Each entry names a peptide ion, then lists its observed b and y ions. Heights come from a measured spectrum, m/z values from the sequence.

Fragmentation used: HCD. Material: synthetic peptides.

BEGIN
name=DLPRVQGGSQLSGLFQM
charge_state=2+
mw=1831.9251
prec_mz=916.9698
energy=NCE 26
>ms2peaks
150.058 Th, 5 y1
278.117 Th, 100 y2
425.185 Th, 84 y3
482.272 Th, 18 b4
519.770 Th, 5 b10++
538.269 Th, 7 y4
576.312 Th, 21 b11++
581.341 Th, 22 b5
595.291 Th, 14 y5
619.828 Th, 10 b12++
648.339 Th, 54 b13++
682.323 Th, 31 y6
704.881 Th, 88 b14++
709.399 Th, 53 b6
766.421 Th, 11 b7
778.415 Th, 55 b15++
795.407 Th, 15 y7
802.914 Th, 89 y15++
823.442 Th, 9 b8
842.444 Th, 52 b16++
859.456 Th, 4 y16++
910.474 Th, 15 b9
1038.533 Th, 34 b10
1067.519 Th, 3 y10
1124.541 Th, 8 y11
1151.617 Th, 59 b11
1238.649 Th, 39 b12
1252.599 Th, 4 y12
1295.670 Th, 20 b13
1408.754 Th, 47 b14
1555.823 Th, 11 b15
END

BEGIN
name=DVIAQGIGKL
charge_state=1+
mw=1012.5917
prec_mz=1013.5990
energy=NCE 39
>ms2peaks
215.103 Th, 100 b2
260.197 Th, 17 y2
317.218 Th, 28 y3
328.187 Th, 74 b3
399.224 Th, 20 b4
430.302 Th, 5 y4
487.324 Th, 10 y5
527.282 Th, 1 b5
584.304 Th, 13 b6
686.420 Th, 3 y7
END

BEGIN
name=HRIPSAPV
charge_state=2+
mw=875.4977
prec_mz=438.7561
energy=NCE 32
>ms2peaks
215.139 Th, 100 y2
286.176 Th, 3 y3
294.167 Th, 10 b2
296.172 Th, 7 b5++
331.690 Th, 8 b6++
380.217 Th, 5 b7++
407.251 Th, 5 b3
470.261 Th, 2 y5
591.336 Th, 8 b5
662.373 Th, 67 b6
739.446 Th, 3 y7
END

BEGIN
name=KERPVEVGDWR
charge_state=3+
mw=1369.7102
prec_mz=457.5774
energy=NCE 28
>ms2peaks
175.119 Th, 3 y1
305.687 Th, 2 b5++
316.661 Th, 3 y5++
361.198 Th, 100 y2
370.208 Th, 12 b6++
414.246 Th, 2 b3
419.743 Th, 9 b7++
448.253 Th, 2 b8++
476.225 Th, 4 y3
505.767 Th, 43 b9++
533.247 Th, 29 y4
557.294 Th, 8 y9++
610.367 Th, 2 b5
621.815 Th, 43 y10++
632.315 Th, 13 y5
739.410 Th, 7 b6
761.358 Th, 4 y6
957.479 Th, 1 y8
END

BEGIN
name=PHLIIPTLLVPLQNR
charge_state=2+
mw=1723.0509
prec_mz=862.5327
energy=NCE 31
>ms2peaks
175.119 Th, 3 y1
235.119 Th, 87 b2
348.203 Th, 33 b3
461.287 Th, 49 b4
574.371 Th, 29 b5
627.357 Th, 12 y5
726.426 Th, 4 y6
814.006 Th, 1 y14++
839.510 Th, 6 y7
952.594 Th, 1 y8
1053.641 Th, 3 y9
1150.694 Th, 100 y10
1263.778 Th, 22 y11
1376.862 Th, 14 y12
1489.946 Th, 10 y13
END

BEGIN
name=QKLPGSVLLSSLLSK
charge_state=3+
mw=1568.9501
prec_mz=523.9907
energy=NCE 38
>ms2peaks
147.113 Th, 10 y1
234.145 Th, 43 y2
257.161 Th, 4 b2
306.179 Th, 3 b6++
347.229 Th, 28 y3
355.713 Th, 8 b7++
370.245 Th, 17 b3
412.255 Th, 4 b8++
460.313 Th, 10 y4
523.826 Th, 4 y10++
547.345 Th, 26 y5
611.351 Th, 20 b6
634.377 Th, 100 y6
710.420 Th, 33 b7
712.430 Th, 2 b14++
747.461 Th, 71 y7
823.504 Th, 8 b8
860.545 Th, 25 y8
END

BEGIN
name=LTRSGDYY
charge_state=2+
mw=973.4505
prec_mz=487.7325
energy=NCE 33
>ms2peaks
182.081 Th, 31 y1
215.139 Th, 2 b2
345.145 Th, 3 y2
371.240 Th, 2 b3
515.294 Th, 2 b5
630.321 Th, 100 b6
760.326 Th, 5 y6
793.384 Th, 26 b7
861.374 Th, 9 y7
END

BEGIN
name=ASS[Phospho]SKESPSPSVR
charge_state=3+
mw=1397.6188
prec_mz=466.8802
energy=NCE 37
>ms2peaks
175.119 Th, 19 y1
229.640 Th, 15 y4++
274.187 Th, 4 y2
321.682 Th, 5 y6++
361.219 Th, 22 y3
458.272 Th, 100 y4
493.767 Th, 3 y9++
545.304 Th, 26 y5
642.357 Th, 44 y6
729.389 Th, 38 y7
858.432 Th, 34 y8
986.527 Th, 3 y9
END

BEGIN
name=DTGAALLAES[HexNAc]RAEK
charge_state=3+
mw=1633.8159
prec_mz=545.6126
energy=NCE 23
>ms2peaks
217.082 Th, 23 b2
274.103 Th, 3 b3
345.140 Th, 4 b4
416.178 Th, 2 b5
497.246 Th, 3 y7++
553.788 Th, 6 y8++
610.330 Th, 12 y9++
645.849 Th, 25 y10++
681.367 Th, 9 y11++
709.878 Th, 100 y12++
760.402 Th, 1 y13++
993.485 Th, 1 y7
END